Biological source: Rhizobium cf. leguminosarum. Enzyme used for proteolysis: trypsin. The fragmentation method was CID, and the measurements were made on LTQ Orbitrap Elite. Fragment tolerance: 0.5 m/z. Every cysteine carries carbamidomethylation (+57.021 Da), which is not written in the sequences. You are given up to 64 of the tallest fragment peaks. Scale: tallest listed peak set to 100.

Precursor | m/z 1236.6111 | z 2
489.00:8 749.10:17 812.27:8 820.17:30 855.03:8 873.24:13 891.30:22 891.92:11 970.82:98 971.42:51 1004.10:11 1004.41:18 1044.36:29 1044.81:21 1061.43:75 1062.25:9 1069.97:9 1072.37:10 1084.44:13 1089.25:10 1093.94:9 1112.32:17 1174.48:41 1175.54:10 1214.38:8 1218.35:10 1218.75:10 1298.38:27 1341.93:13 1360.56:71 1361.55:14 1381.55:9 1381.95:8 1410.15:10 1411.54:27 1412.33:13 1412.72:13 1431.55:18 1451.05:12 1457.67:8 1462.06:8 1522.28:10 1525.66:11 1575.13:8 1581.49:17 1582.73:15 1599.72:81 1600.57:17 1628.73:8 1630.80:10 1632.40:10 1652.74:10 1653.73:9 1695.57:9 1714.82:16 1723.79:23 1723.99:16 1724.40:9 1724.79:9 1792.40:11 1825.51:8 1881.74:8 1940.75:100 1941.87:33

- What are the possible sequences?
  1. AVDVFPEDPAAWLGLAASADMVAR | 99%

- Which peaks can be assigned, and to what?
  749.10,y7
820.17,y8
873.24,b8
891.30,y9
970.82,y19++
1004.41,y10
1044.36,y11-NH3 or y20++
1061.43,y11
1062.25,y11 iso1
1084.44,a11
1093.94,y21++
1112.32,b11
1174.48,y12
1175.54,y12 iso1
1298.38,b12
1360.56,y13
1361.55,y13 iso1
1411.54,b13
1431.55,y14
1599.72,y16
1600.57,y16 iso1
1652.74,b16
1653.73,b16 iso1
1714.82,y17
1723.79,b17
1881.74,b19
1940.75,y19
1941.87,y19 iso1

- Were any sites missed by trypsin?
  No, none.

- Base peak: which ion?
  The peak at m/z 1940.75 is assigned to y19, which represents the last 19 residues (PEDPAAWLGLAASADMVAR), charge 1+.

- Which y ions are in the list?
  y7, y8, y9, y10, y11, y12, y13, y14, y16, y17, y19 and y21.

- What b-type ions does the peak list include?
  b8, b11, b12, b13, b16, b17 and b19.